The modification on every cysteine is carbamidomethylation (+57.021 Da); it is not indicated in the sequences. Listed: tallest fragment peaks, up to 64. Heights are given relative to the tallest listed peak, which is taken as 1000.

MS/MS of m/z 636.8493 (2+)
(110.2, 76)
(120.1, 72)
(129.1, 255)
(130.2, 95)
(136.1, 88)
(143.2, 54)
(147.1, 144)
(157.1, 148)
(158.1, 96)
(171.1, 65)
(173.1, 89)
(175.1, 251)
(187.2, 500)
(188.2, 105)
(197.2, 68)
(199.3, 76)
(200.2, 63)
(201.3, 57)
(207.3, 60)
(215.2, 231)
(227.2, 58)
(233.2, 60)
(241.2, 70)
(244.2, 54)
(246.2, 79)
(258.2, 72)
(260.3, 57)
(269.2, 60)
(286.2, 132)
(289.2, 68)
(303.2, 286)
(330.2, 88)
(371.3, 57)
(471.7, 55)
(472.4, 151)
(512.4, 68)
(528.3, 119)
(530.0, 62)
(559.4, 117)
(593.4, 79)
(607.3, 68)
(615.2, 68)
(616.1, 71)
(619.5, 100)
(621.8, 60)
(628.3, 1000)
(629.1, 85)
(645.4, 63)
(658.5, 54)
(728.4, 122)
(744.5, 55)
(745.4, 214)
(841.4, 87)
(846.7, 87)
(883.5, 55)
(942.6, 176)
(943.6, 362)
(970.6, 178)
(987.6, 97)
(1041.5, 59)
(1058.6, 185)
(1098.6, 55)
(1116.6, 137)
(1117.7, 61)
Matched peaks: 175.1 = y1; 303.2 = y3; 658.5 = y6; 745.4 = y7; 987.6 = y9; 1116.6 = y10; 286.2 = b2; 528.3 = b4; 728.4 = b6; 841.4 = b7; 970.6 = b8; 1041.5 = b9; 157.1 = y1-H2O; 215.2 = y2-NH3; 269.2 = b2-NH3; 129.1 = a1; 258.2 = a2; 371.3 = a3; 942.6 = a8; 628.3 = precursor-H2O(2+); 1117.7 = y10 M+1
Possible peptides:
  REIESIIEAGR [99%]
Calculated mass: 1271.6834 Da
Share of listed intensity explained: 48%
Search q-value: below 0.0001

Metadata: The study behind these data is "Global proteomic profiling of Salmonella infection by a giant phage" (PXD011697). The material is from Salmonella phage SPN3US. The study asks whether mass spectrometry can characterise the proteome of the giant Salmonella phage SPN3US during liquid infection of Salmonella Typhimurium. Cultures were infected with phage or mock-infected with buffer and sampled at several time points after infection. Whole-cell proteins were separated by SDS-PAGE and each lane was cut into slices for LC-MS/MS. Sample details: material: cells; medium: M9CA medium with glucose. Digestion protease: trypsin. Source instrument: Orbitrap Fusion Lumos. Fragments were measured at unit resolution, so match them within 0.5 m/z.